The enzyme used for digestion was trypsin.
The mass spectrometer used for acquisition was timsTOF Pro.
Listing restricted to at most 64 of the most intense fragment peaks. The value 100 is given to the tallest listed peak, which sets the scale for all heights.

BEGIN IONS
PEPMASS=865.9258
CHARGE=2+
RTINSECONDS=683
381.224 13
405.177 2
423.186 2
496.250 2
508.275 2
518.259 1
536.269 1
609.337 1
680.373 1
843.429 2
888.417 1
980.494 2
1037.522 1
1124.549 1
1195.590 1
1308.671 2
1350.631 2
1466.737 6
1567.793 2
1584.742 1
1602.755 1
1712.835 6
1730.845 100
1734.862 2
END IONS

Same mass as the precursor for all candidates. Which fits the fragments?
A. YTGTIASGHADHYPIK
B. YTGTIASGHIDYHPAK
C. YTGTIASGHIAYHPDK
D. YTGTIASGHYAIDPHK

D = YTGTIASGHYAIDPHK. b and y ions matched in the spectrum: 12 for A, 12 for B, 13 for C and 17 for D.

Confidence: confident
Fragment ions:
y3: 381.22
b4-18: 405.18
b4: 423.19
y4: 496.25
a5: 508.28
b5-18: 518.26
b5: 536.27
y5: 609.34
y6: 680.37
y7: 843.43
b9: 888.42
y8: 980.49
y9: 1037.52
y10: 1124.55
y11: 1195.59
y12: 1308.67
b13: 1350.63
y14: 1466.74
y15: 1567.79
b15: 1584.74
parent: 1730.85